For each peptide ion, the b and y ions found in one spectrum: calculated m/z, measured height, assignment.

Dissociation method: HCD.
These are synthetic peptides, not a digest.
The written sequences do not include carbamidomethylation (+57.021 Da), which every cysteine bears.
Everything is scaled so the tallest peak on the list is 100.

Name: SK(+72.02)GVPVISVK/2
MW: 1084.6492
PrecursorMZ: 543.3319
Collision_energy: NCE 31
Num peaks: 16
147.113 29 y1
246.181 9 y2
288.155 68 b2
321.713 3 y6²⁺
333.213 21 y3
345.177 60 b3
444.245 12 b4
446.297 18 y4
499.816 6 y9²⁺
541.298 2 b5
640.366 3 b6
642.419 100 y6
741.487 15 y7
753.451 1 b7
798.508 83 y8
840.483 1 b8

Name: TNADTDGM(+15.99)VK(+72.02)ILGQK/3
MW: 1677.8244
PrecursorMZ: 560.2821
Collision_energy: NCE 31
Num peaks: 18
147.113 100 y1
216.098 41 b2
223.142 3 y4²⁺
275.171 11 y2
279.684 1 y5²⁺
332.193 51 y3
379.742 8 y6²⁺
402.162 27 b4
445.277 91 y4
503.210 9 b5
558.361 25 y5
675.258 10 b7
758.477 26 y6
789.396 2 y14²⁺
822.293 4 b8
857.545 14 y7
921.362 1 b9
1061.602 1 y9

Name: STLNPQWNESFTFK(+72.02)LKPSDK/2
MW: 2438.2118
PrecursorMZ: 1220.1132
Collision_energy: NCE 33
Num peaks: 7
147.113 30 y1
189.087 20 b2
262.140 20 y2
416.214 20 b4
446.225 100 y4
574.320 30 y5
687.404 19 y6

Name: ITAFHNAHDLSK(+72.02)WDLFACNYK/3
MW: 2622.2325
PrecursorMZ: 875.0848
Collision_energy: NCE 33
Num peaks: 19
147.113 43 y1
215.139 61 b2
286.176 11 b3
310.176 37 y2
424.219 53 y3
504.238 100 b9²⁺
560.780 36 b10²⁺
570.303 16 b5
604.296 17 b11²⁺
684.346 22 b6
704.354 37 b12²⁺
755.383 33 b7
854.908 71 b14²⁺
892.442 25 b8
911.450 15 b15²⁺
1007.469 58 b9
1120.553 29 b10
1207.585 39 b11
1407.702 14 b12

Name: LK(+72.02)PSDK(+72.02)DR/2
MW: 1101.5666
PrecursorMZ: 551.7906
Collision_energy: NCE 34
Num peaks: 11
175.119 9 y1
290.146 1 y2
314.207 10 b2
395.190 11 y6²⁺
407.221 1 b6²⁺
490.262 7 y3
495.249 3 y7²⁺
605.289 3 y4
692.321 8 y5
789.374 100 y6
989.490 1 y7

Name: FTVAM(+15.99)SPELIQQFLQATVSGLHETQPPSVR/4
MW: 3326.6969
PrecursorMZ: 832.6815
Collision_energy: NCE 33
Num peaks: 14
175.119 100 y1
249.123 23 b2
419.229 39 b4
555.325 76 y5
784.431 30 y7
789.915 19 y15²⁺
853.945 25 y16²⁺
879.392 24 b8
910.487 36 y17²⁺
913.474 29 y8
992.476 23 b9
1050.533 44 y9
1220.638 29 y11
1307.670 27 y12

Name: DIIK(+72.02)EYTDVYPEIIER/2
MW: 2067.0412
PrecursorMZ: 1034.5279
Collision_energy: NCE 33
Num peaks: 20
175.119 27 y1
229.118 43 b2
304.162 10 y2
342.202 19 b3
417.246 23 y3
530.330 16 y4
542.318 21 b4
659.372 4 y5
671.361 12 b5
756.425 100 y6
834.424 4 b6
919.488 72 y7
920.472 32 y14²⁺
1018.557 44 y8
1050.499 2 b8
1133.584 38 y9
1234.631 55 y10
1397.695 74 y11
1526.737 50 y12
1726.853 14 y13

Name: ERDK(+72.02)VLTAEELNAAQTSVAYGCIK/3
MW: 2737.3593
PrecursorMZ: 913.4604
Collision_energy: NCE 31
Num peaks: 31
147.113 60 y1
260.197 16 y2
286.151 20 b2
301.151 16 b4²⁺
420.228 13 y3
457.751 8 b7²⁺
477.249 32 y4
493.269 7 b8²⁺
563.782 2 y10²⁺
622.312 26 b10²⁺
640.312 22 y5
691.840 3 y13²⁺
700.362 34 b5
711.349 6 y6
735.875 1 b12²⁺
771.394 37 b13²⁺
806.912 2 b14²⁺
810.418 4 y7
813.446 33 b6
897.450 2 y8
914.494 100 b7
921.466 10 b16²⁺
985.531 24 b8
1020.009 9 y19²⁺
1069.544 9 y20²⁺
1227.115 21 y22²⁺
1240.092 22 b22²⁺
1243.616 29 b10
1356.701 22 b11
1382.673 1 y13
1612.818 5 b14

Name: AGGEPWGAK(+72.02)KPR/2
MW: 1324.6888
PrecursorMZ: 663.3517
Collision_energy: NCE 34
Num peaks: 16
129.066 6 b2
175.119 17 y1
186.087 20 b3
272.172 23 y2
315.130 15 b4
400.267 13 y3
457.764 17 y7²⁺
506.290 100 y8²⁺
598.262 4 b6
600.383 9 y4
627.833 12 y11²⁺
671.420 15 y5
728.441 75 y6
914.521 32 y7
926.437 3 b9
1011.573 100 y8

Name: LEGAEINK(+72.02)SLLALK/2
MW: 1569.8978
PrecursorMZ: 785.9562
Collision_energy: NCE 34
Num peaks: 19
147.113 50 y1
243.134 71 b2
260.197 37 y2
300.155 76 b3
331.234 54 y3
371.193 25 b4
444.318 40 y4
500.235 22 b5
536.342 4 y9²⁺
557.402 18 y5
644.434 48 y6
727.362 3 b7
844.550 37 y7
958.593 100 y8
1071.677 59 y9
1200.720 40 y10
1271.757 11 y11
1328.778 50 y12
1457.821 6 y13

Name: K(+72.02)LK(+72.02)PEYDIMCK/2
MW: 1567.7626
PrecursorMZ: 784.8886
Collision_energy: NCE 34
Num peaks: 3
147.113 43 y1
314.207 38 b2
514.324 100 b3